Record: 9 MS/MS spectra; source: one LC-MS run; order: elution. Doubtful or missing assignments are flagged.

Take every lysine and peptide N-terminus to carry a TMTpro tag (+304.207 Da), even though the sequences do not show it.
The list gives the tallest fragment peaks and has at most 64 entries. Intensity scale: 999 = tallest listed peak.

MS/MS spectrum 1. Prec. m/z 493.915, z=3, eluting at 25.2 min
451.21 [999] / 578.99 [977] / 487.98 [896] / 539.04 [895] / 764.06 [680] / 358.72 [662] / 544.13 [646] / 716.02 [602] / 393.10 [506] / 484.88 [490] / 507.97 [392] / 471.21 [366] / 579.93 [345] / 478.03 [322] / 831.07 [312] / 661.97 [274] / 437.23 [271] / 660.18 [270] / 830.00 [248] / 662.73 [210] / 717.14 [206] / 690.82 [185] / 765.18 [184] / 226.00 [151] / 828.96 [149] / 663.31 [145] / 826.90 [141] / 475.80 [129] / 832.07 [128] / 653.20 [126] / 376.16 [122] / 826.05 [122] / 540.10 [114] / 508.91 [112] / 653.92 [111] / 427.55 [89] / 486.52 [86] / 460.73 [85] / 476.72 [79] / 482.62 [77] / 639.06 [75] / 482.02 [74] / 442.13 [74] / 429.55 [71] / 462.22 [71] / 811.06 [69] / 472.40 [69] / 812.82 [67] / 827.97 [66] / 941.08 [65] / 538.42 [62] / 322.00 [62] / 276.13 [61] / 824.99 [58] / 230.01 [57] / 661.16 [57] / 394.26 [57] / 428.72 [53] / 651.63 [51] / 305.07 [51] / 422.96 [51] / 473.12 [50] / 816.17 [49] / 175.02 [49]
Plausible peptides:
1) AM(+31.99)PQHADAFR (90%)
Calculated monoisotopic mass: 1478.7261 Da
Intensity explained: 64%
Ions assigned:
451.21 [999] b5++ / 578.99 [977] y5 / 487.98 [896] precursor-H2O+++ / 539.04 [895] b2 / 764.06 [680] b4 / 358.72 [662] y6++ / 544.13 [646] b7++ / 716.02 [602] y6 / 393.10 [506] y3 / 484.88 [490] unassigned / 507.97 [392] y4 / 471.21 [366] y8++ / 579.93 [345] y5 iso1 / 478.03 [322] unassigned / 831.07 [312] unassigned / 661.97 [274] unassigned / 437.23 [271] unassigned / 660.18 [270] unassigned / 830.00 [248] unassigned / 662.73 [210] unassigned / 717.14 [206] y6 iso1 / 690.82 [185] unassigned / 765.18 [184] b4 iso1 / 226.00 [151] unassigned / 828.96 [149] unassigned / 663.31 [145] unassigned / 826.90 [141] unassigned / 475.80 [129] unassigned / 832.07 [128] unassigned / 653.20 [126] b9++ / 376.16 [122] b1 / 826.05 [122] unassigned / 540.10 [114] b2 iso1 / 508.91 [112] y4 iso1 / 653.92 [111] unassigned / 427.55 [89] unassigned / 486.52 [86] b6++ / 460.73 [85] unassigned / 476.72 [79] unassigned / 482.62 [77] unassigned / 639.06 [75] unassigned / 482.02 [74] unassigned / 442.13 [74] unassigned / 429.55 [71] unassigned / 462.22 [71] unassigned / 811.06 [69] unassigned / 472.40 [69] unassigned / 812.82 [67] unassigned / 827.97 [66] unassigned / 941.08 [65] y8 / 538.42 [62] unassigned / 322.00 [62] y2 / 276.13 [61] unassigned / 824.99 [58] unassigned / 230.01 [57] unassigned / 661.16 [57] unassigned / 394.26 [57] y3 iso1 / 428.72 [53] unassigned / 651.63 [51] unassigned / 305.07 [51] unassigned / 422.96 [51] unassigned / 473.12 [50] unassigned / 816.17 [49] unassigned / 175.02 [49] y1

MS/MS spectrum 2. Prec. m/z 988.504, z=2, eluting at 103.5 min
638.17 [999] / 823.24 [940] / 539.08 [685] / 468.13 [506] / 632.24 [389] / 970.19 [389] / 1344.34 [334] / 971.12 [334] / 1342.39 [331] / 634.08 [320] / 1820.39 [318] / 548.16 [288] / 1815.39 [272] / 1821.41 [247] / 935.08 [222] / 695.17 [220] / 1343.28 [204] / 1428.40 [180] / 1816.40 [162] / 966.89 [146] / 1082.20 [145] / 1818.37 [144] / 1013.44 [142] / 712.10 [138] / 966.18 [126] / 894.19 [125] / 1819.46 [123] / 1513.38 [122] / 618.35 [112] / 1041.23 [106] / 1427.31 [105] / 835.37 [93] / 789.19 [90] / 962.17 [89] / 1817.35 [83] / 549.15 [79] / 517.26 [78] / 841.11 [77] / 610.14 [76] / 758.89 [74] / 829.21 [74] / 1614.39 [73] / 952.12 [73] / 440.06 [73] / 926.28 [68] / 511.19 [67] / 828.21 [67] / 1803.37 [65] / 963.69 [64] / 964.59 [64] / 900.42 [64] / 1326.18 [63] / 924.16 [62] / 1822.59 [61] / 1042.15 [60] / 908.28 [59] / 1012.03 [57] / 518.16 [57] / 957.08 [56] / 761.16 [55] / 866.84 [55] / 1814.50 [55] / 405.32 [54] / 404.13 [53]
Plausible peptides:
1) GTGNPYFSTDTTAALR (45%)
2) another sequence or form (55%)
Ions assigned:
638.17 [999] unassigned / 823.24 [940] unassigned / 539.08 [685] unassigned / 468.13 [506] y9++ / 632.24 [389] y6 / 970.19 [389] unassigned / 1344.34 [334] b10 / 971.12 [334] unassigned / 1342.39 [331] y12 / 634.08 [320] b4 / 1820.39 [318] unassigned / 548.16 [288] unassigned / 1815.39 [272] unassigned / 1821.41 [247] unassigned / 935.08 [222] y9 / 695.17 [220] unassigned / 1343.28 [204] y12 iso1 / 1428.40 [180] b11-NH3 / 1816.40 [162] unassigned / 966.89 [146] unassigned / 1082.20 [145] y10 / 1818.37 [144] unassigned / 1013.44 [142] a7 / 712.10 [138] unassigned / 966.18 [126] unassigned / 894.19 [125] b6 / 1819.46 [123] unassigned / 1513.38 [122] y14 / 618.35 [112] unassigned / 1041.23 [106] b7 / 1427.31 [105] b11-H2O / 835.37 [93] unassigned / 789.19 [90] unassigned / 962.17 [89] unassigned / 1817.35 [83] unassigned / 549.15 [79] unassigned / 517.26 [78] unassigned / 841.11 [77] unassigned / 610.14 [76] unassigned / 758.89 [74] unassigned / 829.21 [74] unassigned / 1614.39 [73] y15 / 952.12 [73] unassigned / 440.06 [73] unassigned / 926.28 [68] unassigned / 511.19 [67] unassigned / 828.21 [67] unassigned / 1803.37 [65] unassigned / 963.69 [64] unassigned / 964.59 [64] unassigned / 900.42 [64] unassigned / 1326.18 [63] unassigned / 924.16 [62] unassigned / 1822.59 [61] unassigned / 1042.15 [60] b7 iso1 / 908.28 [59] unassigned / 1012.03 [57] unassigned / 518.16 [57] unassigned / 957.08 [56] unassigned / 761.16 [55] unassigned / 866.84 [55] unassigned / 1814.50 [55] unassigned / 405.32 [54] unassigned / 404.13 [53] unassigned

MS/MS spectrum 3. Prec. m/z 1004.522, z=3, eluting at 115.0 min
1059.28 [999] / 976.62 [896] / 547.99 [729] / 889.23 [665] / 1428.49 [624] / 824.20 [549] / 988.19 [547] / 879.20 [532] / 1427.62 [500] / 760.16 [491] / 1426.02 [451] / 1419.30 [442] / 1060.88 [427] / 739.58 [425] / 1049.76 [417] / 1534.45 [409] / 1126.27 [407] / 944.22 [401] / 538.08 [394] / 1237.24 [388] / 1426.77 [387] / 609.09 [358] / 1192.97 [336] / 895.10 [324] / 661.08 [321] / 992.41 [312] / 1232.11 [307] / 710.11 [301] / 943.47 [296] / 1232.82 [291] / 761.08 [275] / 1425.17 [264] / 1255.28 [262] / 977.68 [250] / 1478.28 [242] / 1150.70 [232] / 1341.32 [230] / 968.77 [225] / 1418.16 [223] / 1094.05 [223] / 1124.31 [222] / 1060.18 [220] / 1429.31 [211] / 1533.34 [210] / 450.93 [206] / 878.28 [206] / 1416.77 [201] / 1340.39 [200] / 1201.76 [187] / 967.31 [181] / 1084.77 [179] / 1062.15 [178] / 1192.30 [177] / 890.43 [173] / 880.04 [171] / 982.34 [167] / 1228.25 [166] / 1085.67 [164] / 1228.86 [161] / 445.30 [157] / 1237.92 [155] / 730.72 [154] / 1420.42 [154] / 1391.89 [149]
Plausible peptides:
1) GADLVEVAPVYDHSEQTANTASK at M+1 (90%)
Calculated monoisotopic mass: 3009.5540 Da
Intensity explained: 56%
Ions assigned:
1059.28 [999] b8 / 976.62 [896] y15++ / 547.99 [729] b3 / 889.23 [665] b6 / 1428.49 [624] unassigned / 824.20 [549] y5 / 988.19 [547] b7 / 879.20 [532] b14++ / 1427.62 [500] unassigned / 760.16 [491] b5 / 1426.02 [451] unassigned / 1419.30 [442] unassigned / 1060.88 [427] unassigned / 739.58 [425] y11++ / 1049.76 [417] unassigned / 1534.45 [409] unassigned / 1126.27 [407] y18++ / 944.22 [401] b15++ / 538.08 [394] y2 / 1237.24 [388] b21++ / 1426.77 [387] unassigned / 609.09 [358] y3 / 1192.97 [336] unassigned / 895.10 [324] y6 / 661.08 [321] b4 / 992.41 [312] unassigned / 1232.11 [307] y20++ / 710.11 [301] y4 / 943.47 [296] unassigned / 1232.82 [291] unassigned / 761.08 [275] b5 iso1 / 1425.17 [264] unassigned / 1255.28 [262] unassigned / 977.68 [250] unassigned / 1478.28 [242] unassigned / 1150.70 [232] b19++ / 1341.32 [230] unassigned / 968.77 [225] unassigned / 1418.16 [223] unassigned / 1094.05 [223] b18++ / 1124.31 [222] y8 / 1060.18 [220] b8 iso1 / 1429.31 [211] unassigned / 1533.34 [210] unassigned / 450.93 [206] y1 / 878.28 [206] y13++ / 1416.77 [201] unassigned / 1340.39 [200] y10 / 1201.76 [187] b20++ / 967.31 [181] y15-H2O++ / 1084.77 [179] b18-H2O++ / 1062.15 [178] unassigned / 1192.30 [177] b20-H2O++ / 890.43 [173] unassigned / 880.04 [171] unassigned / 982.34 [167] unassigned / 1228.25 [166] unassigned / 1085.67 [164] unassigned / 1228.86 [161] unassigned / 445.30 [157] unassigned / 1237.92 [155] unassigned / 730.72 [154] unassigned / 1420.42 [154] unassigned / 1391.89 [149] unassigned

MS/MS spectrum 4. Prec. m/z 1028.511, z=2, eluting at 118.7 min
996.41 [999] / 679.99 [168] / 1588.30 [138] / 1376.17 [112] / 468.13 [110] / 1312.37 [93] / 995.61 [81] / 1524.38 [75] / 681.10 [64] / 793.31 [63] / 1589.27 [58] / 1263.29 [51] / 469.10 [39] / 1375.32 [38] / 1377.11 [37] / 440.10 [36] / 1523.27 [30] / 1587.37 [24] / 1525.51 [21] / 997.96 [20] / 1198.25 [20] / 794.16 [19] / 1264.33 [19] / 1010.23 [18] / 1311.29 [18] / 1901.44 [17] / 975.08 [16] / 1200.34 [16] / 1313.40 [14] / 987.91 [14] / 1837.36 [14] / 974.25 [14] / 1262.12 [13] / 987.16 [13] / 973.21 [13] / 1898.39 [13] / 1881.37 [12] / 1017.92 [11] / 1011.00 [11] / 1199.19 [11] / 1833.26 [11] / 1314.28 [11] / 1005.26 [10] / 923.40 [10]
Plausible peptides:
1) YPDLPM(+15.99)PSGYNPVER at M+1 (25%)
2) another sequence or form (75%)
Ions assigned:
996.41 [999] unassigned / 679.99 [168] b3 / 1588.30 [138] unassigned / 1376.17 [112] unassigned / 468.13 [110] b1 / 1312.37 [93] unassigned / 995.61 [81] unassigned / 1524.38 [75] unassigned / 681.10 [64] b3 iso1 / 793.31 [63] b4 / 1589.27 [58] unassigned / 1263.29 [51] unassigned / 469.10 [39] b1 iso1 / 1375.32 [38] y12 / 1377.11 [37] unassigned / 440.10 [36] a1 / 1523.27 [30] unassigned / 1587.37 [24] y14 / 1525.51 [21] unassigned / 997.96 [20] unassigned / 1198.25 [20] unassigned / 794.16 [19] b4 iso1 / 1264.33 [19] unassigned / 1010.23 [18] unassigned / 1311.29 [18] unassigned / 1901.44 [17] unassigned / 975.08 [16] unassigned / 1200.34 [16] unassigned / 1313.40 [14] unassigned / 987.91 [14] unassigned / 1837.36 [14] unassigned / 974.25 [14] unassigned / 1262.12 [13] unassigned / 987.16 [13] unassigned / 973.21 [13] unassigned / 1898.39 [13] unassigned / 1881.37 [12] unassigned / 1017.92 [11] unassigned / 1011.00 [11] unassigned / 1199.19 [11] unassigned / 1833.26 [11] unassigned / 1314.28 [11] unassigned / 1005.26 [10] unassigned / 923.40 [10] unassigned

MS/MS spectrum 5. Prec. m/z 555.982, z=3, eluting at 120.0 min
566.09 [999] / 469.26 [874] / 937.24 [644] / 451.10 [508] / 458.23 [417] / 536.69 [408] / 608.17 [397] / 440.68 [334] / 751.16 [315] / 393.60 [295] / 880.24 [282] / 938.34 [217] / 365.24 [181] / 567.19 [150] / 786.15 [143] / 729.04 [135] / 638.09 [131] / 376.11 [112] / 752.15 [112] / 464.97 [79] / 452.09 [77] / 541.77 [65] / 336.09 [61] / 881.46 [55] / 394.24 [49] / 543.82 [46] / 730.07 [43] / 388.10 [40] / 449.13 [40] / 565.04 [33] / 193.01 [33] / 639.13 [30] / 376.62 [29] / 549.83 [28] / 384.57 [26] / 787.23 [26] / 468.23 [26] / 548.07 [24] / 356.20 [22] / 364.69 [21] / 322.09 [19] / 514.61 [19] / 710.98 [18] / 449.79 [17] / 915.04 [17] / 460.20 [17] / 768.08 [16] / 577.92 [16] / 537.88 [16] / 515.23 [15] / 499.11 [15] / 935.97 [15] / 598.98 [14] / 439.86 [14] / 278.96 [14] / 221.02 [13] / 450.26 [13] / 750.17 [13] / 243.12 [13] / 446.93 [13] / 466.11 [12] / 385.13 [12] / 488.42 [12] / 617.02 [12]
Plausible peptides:
1) YGLIEGYDK (99%)
Calculated monoisotopic mass: 1664.9271 Da
Intensity explained: 83%
Ions assigned:
566.09 [999] y2 / 469.26 [874] b6++ / 937.24 [644] b6 / 451.10 [508] y1 / 458.23 [417] y5++ / 536.69 [408] unassigned / 608.17 [397] b8++ / 440.68 [334] b5++ / 751.16 [315] b4 / 393.60 [295] y4++ / 880.24 [282] b5 / 938.34 [217] b6 iso1 / 365.24 [181] y3++ / 567.19 [150] y2 iso1 / 786.15 [143] y4 / 729.04 [135] y3 / 638.09 [131] b3 / 376.11 [112] b4++ / 752.15 [112] b4 iso1 / 464.97 [79] unassigned / 452.09 [77] y1 iso1 / 541.77 [65] unassigned / 336.09 [61] unassigned / 881.46 [55] unassigned / 394.24 [49] unassigned / 543.82 [46] unassigned / 730.07 [43] y3 iso1 / 388.10 [40] unassigned / 449.13 [40] y5-H2O++ / 565.04 [33] unassigned / 193.01 [33] unassigned / 639.13 [30] b3 iso1 / 376.62 [29] unassigned / 549.83 [28] precursor-H2O+++ / 384.57 [26] y4-H2O++ / 787.23 [26] y4 iso1 / 468.23 [26] unassigned / 548.07 [24] y2-H2O / 356.20 [22] unassigned / 364.69 [21] unassigned / 322.09 [19] unassigned / 514.61 [19] unassigned / 710.98 [18] unassigned / 449.79 [17] unassigned / 915.04 [17] unassigned / 460.20 [17] unassigned / 768.08 [16] unassigned / 577.92 [16] unassigned / 537.88 [16] unassigned / 515.23 [15] unassigned / 499.11 [15] unassigned / 935.97 [15] unassigned / 598.98 [14] unassigned / 439.86 [14] unassigned / 278.96 [14] unassigned / 221.02 [13] unassigned / 450.26 [13] unassigned / 750.17 [13] unassigned / 243.12 [13] unassigned / 446.93 [13] unassigned / 466.11 [12] unassigned / 385.13 [12] unassigned / 488.42 [12] unassigned / 617.02 [12] unassigned

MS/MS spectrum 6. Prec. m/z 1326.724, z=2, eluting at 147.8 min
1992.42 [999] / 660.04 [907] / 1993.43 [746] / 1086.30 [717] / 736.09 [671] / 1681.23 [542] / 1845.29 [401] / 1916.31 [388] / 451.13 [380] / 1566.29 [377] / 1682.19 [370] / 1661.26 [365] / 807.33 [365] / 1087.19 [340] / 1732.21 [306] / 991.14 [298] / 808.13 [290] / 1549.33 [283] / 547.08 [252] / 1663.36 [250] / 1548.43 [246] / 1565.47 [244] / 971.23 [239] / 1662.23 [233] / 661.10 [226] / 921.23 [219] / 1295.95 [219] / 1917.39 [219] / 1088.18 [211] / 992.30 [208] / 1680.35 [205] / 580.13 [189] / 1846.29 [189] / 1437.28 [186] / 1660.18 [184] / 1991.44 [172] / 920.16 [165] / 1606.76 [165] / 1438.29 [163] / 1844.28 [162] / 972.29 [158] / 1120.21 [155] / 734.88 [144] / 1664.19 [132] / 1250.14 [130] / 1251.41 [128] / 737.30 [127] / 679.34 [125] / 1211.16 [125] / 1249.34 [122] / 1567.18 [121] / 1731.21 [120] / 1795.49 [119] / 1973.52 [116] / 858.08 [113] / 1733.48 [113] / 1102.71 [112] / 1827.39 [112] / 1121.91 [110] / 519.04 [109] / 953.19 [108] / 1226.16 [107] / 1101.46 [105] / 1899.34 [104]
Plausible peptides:
1) QNLPTIDQTSEEALAGVEK at M+1 (99%)
Calculated monoisotopic mass: 2650.4311 Da
Intensity explained: 32%
Ions assigned:
1992.42 [999] unassigned / 660.04 [907] b3 / 1993.43 [746] unassigned / 1086.30 [717] b7 / 736.09 [671] y4 / 1681.23 [542] unassigned / 1845.29 [401] unassigned / 1916.31 [388] unassigned / 451.13 [380] y1 / 1566.29 [377] unassigned / 1682.19 [370] unassigned / 1661.26 [365] unassigned / 807.33 [365] y5 / 1087.19 [340] b7 iso1 / 1732.21 [306] unassigned / 991.14 [298] unassigned / 808.13 [290] unassigned / 1549.33 [283] unassigned / 547.08 [252] b2 / 1663.36 [250] unassigned / 1548.43 [246] unassigned / 1565.47 [244] y12 / 971.23 [239] b6 / 1662.23 [233] unassigned / 661.10 [226] b3 iso1 / 921.23 [219] unassigned / 1295.95 [219] unassigned / 1917.39 [219] unassigned / 1088.18 [211] unassigned / 992.30 [208] unassigned / 1680.35 [205] unassigned / 580.13 [189] y2 / 1846.29 [189] unassigned / 1437.28 [186] unassigned / 1660.18 [184] unassigned / 1991.44 [172] unassigned / 920.16 [165] y6 / 1606.76 [165] unassigned / 1438.29 [163] unassigned / 1844.28 [162] unassigned / 972.29 [158] b6 iso1 / 1120.21 [155] unassigned / 734.88 [144] unassigned / 1664.19 [132] unassigned / 1250.14 [130] unassigned / 1251.41 [128] unassigned / 737.30 [127] unassigned / 679.34 [125] y3 / 1211.16 [125] unassigned / 1249.34 [122] y9 / 1567.18 [121] unassigned / 1731.21 [120] unassigned / 1795.49 [119] unassigned / 1973.52 [116] unassigned / 858.08 [113] unassigned / 1733.48 [113] unassigned / 1102.71 [112] unassigned / 1827.39 [112] unassigned / 1121.91 [110] unassigned / 519.04 [109] a2 / 953.19 [108] unassigned / 1226.16 [107] unassigned / 1101.46 [105] unassigned / 1899.34 [104] unassigned

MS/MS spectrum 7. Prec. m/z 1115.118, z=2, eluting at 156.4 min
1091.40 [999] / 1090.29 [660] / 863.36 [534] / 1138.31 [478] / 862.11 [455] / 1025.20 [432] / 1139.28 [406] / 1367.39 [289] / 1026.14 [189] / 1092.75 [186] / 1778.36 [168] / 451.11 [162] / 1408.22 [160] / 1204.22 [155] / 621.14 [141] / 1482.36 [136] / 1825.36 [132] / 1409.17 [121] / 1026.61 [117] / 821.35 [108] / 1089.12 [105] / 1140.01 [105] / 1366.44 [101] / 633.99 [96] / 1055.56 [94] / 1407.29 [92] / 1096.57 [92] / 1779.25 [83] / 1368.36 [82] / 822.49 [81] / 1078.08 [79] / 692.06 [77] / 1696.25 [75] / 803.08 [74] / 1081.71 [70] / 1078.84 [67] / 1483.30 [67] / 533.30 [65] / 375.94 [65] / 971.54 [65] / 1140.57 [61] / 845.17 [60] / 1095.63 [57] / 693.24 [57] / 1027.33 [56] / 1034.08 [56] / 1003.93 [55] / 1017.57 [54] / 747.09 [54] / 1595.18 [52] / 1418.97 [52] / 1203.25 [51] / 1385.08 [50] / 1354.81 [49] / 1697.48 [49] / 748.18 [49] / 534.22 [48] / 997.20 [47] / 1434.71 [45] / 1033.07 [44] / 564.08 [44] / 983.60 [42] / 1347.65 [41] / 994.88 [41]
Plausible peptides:
1) VETLDYLPGDEAGIK at M+1 (99%)
Calculated monoisotopic mass: 2227.2233 Da
Intensity explained: 43%
Ions assigned:
1091.40 [999] unassigned / 1090.29 [660] y8 / 863.36 [534] unassigned / 1138.31 [478] b7 / 862.11 [455] b5 / 1025.20 [432] b6 / 1139.28 [406] b7 iso1 / 1367.39 [289] unassigned / 1026.14 [189] b6 iso1 / 1092.75 [186] unassigned / 1778.36 [168] unassigned / 451.11 [162] y1 / 1408.22 [160] unassigned / 1204.22 [155] unassigned / 621.14 [141] y3 / 1482.36 [136] unassigned / 1825.36 [132] unassigned / 1409.17 [121] unassigned / 1026.61 [117] unassigned / 821.35 [108] y5 / 1089.12 [105] unassigned / 1140.01 [105] unassigned / 1366.44 [101] y10 / 633.99 [96] b3 / 1055.56 [94] unassigned / 1407.29 [92] b10 / 1096.57 [92] unassigned / 1779.25 [83] unassigned / 1368.36 [82] unassigned / 822.49 [81] unassigned / 1078.08 [79] unassigned / 692.06 [77] y4 / 1696.25 [75] unassigned / 803.08 [74] y5-H2O / 1081.71 [70] unassigned / 1078.84 [67] unassigned / 1483.30 [67] unassigned / 533.30 [65] b2 / 375.94 [65] a1 / 971.54 [65] unassigned / 1140.57 [61] unassigned / 845.17 [60] b5-NH3 / 1095.63 [57] unassigned / 693.24 [57] unassigned / 1027.33 [56] unassigned / 1034.08 [56] unassigned / 1003.93 [55] unassigned / 1017.57 [54] unassigned / 747.09 [54] b4 / 1595.18 [52] unassigned / 1418.97 [52] unassigned / 1203.25 [51] y9 / 1385.08 [50] unassigned / 1354.81 [49] unassigned / 1697.48 [49] unassigned / 748.18 [49] unassigned / 534.22 [48] unassigned / 997.20 [47] a6 / 1434.71 [45] unassigned / 1033.07 [44] unassigned / 564.08 [44] y2 / 983.60 [42] unassigned / 1347.65 [41] unassigned / 994.88 [41] unassigned

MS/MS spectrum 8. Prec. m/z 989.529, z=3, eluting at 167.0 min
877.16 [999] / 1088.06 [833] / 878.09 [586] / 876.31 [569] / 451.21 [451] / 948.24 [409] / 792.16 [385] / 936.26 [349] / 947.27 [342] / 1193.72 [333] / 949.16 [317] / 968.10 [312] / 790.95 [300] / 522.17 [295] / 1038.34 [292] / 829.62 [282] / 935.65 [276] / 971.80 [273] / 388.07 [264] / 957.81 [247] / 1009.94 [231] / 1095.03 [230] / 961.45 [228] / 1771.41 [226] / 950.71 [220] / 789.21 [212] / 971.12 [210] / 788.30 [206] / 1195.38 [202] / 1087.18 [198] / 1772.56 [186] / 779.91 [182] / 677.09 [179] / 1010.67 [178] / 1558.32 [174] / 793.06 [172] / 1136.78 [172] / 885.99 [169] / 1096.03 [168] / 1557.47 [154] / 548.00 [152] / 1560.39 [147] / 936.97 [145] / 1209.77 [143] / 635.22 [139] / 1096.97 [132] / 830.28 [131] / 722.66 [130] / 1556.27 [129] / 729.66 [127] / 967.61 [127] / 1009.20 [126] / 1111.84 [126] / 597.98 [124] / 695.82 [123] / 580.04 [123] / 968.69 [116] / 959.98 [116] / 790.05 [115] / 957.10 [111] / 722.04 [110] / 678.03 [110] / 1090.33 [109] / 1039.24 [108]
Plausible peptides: not identified

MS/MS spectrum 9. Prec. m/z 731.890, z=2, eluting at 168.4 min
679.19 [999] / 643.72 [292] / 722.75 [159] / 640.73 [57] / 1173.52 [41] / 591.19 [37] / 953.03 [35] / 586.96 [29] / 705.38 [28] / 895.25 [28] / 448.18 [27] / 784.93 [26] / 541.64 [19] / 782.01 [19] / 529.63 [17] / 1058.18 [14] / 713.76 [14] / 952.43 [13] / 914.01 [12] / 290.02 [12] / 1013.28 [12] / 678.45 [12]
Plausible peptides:
1) VTNYIYDLAS (90%)
Calculated monoisotopic mass: 1461.7676 Da
Intensity explained: 15%
Ions assigned:
679.19 [999] unassigned / 643.72 [292] unassigned / 722.75 [159] precursor-H2O++ / 640.73 [57] unassigned / 1173.52 [41] b7 / 591.19 [37] a3 / 953.03 [35] unassigned / 586.96 [29] unassigned / 705.38 [28] unassigned / 895.25 [28] b5 / 448.18 [27] unassigned / 784.93 [26] unassigned / 541.64 [19] unassigned / 782.01 [19] unassigned / 529.63 [17] unassigned / 1058.18 [14] unassigned / 713.76 [14] unassigned / 952.43 [13] unassigned / 914.01 [12] unassigned / 290.02 [12] y3 / 1013.28 [12] unassigned / 678.45 [12] unassigned

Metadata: Sampled organism(s): Bacillus phage SPO1. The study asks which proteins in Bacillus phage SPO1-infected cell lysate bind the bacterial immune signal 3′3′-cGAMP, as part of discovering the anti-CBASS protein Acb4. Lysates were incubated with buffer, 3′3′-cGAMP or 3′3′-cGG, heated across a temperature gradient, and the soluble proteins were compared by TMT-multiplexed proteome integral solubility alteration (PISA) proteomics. Conditions of this sample: material: phage-infected cell lysate; extract: soluble protein after heat treatment (PISA); multiplexed conditions: buffer control, 3′3′-cGAMP 200 µM, 3′3′-cGG 200 µM; heat gradient 48–58 °C. Proteolytic enzyme: trypsin. Tandem mass spectra were obtained on Orbitrap Eclipse by means of CID fragmentation. Fragment tolerance: 0.5 m/z.